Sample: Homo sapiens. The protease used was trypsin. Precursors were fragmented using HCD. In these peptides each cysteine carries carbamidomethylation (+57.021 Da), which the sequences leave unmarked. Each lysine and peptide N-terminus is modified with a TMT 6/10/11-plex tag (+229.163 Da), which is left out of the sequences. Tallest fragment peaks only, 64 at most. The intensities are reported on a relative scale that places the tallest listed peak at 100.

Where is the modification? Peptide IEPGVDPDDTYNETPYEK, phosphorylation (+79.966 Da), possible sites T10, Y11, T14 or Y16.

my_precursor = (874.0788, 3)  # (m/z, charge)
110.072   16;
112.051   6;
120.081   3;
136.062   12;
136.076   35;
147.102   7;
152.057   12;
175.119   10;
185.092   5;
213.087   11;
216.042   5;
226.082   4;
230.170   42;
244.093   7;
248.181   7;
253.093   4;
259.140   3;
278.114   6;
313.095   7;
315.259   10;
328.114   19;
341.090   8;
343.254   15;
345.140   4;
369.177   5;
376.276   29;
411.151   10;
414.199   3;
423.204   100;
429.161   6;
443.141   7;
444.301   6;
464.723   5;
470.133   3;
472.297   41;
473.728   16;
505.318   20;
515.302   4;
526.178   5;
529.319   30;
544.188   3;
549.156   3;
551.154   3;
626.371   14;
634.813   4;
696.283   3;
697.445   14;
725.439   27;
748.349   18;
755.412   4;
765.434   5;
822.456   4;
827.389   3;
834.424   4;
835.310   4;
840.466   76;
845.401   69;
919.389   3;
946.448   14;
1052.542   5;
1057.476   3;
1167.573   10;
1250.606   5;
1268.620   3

The evidence from y4^2 at 423.204, y3 at 748.349 and y4 at 845.401 fits Y16 and not T14. The signal assigned to y4^2 at 423.204, y3 at 748.349 and y4 at 845.401 is compatible with Y16 and not with Y11. Looking at y4^2 at 423.204, y3 at 748.349 and y4 at 845.401, the match is with Y16, not with T10. Modification site Y16, peptide IEPGVDPDDTYNETPY(+79.97)EK.

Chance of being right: 99%
Peak assignments: 376.276 y1, 505.318 y2, 748.349 y3, 845.401 y4, 423.204 y4^2, 946.448 y5, 473.728 y5^2, 343.254 b1, 472.297 b2, 626.371 b4, 725.439 b5, 840.466 b6, 1052.542 b8, 1167.573 b9, 1268.620 b10, 827.389 y4-H2O, 414.199 y4-H2O^2, 464.723 y5-H2O^2, 1057.476 y6-H2O, 822.456 b6-H2O, 1250.606 b10-H2O, 315.259 a1, 444.301 a2, 697.445 a5, 185.092 int(DP-CO), 213.087 int(DP), 226.082 int(NE-H2O), 244.093 int(NE), 278.114 int(YN), 313.095 int(PY(+79.97)-CO), 328.114 int(DPD), 341.090 int(PY(+79.97)), 345.140 int(NET), 369.177 int(PGVD), 429.161 int(PDDT), 443.141 int(DPDD), 470.133 int(PY(+79.97)E), 136.076 imm. Y, 216.042 imm. Y(ph), 230.170 cleaved tag